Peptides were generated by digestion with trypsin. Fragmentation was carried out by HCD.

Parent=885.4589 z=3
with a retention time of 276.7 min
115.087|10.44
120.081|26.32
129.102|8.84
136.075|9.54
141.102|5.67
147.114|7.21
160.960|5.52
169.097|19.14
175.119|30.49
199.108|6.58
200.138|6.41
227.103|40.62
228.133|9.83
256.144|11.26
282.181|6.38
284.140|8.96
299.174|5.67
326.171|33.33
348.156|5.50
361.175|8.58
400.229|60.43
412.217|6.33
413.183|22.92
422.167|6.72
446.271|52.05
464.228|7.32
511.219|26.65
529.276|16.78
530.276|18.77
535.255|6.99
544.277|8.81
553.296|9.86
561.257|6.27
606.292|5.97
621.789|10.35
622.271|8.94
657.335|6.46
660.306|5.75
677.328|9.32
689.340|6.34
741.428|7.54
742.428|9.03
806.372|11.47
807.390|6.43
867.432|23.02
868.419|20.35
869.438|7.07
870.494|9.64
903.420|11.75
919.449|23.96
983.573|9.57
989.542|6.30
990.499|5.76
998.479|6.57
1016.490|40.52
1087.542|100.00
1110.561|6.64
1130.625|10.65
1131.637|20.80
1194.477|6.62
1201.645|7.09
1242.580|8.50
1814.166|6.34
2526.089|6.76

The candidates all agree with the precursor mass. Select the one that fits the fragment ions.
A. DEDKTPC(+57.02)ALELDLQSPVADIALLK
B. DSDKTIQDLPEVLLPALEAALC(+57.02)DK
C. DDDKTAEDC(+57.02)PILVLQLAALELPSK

Answer: B (DSDKTIQDLPEVLLPALEAALC(+57.02)DK). Count of matched b and y ions: 1 for A, 14 for B and 1 for C.

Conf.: 99%
Ion assignments:
| m/z | ion |
|---|---|
| 1087.542 | y10 |
| 1016.490 | b9 |
| 326.171 | int DLP |
| 919.449 | y8 |
| 903.420 | b8 |
| 806.372 | y7 |
| 621.789 | b11++ |
| 553.296 | int PALEAA |
| 677.328 | y6 |
| 129.102 | y1-H2O |
| 544.277 | y10++ |
| 1242.580 | b11 |
| 147.114 | y1 |
| 535.255 | y4 |
| 422.167 | y3 |
| 998.479 | b9-H2O |
| 282.181 | int LPA |
| 606.292 | y5 |
| 990.499 | y9 |
| 660.306 | y6-NH3 |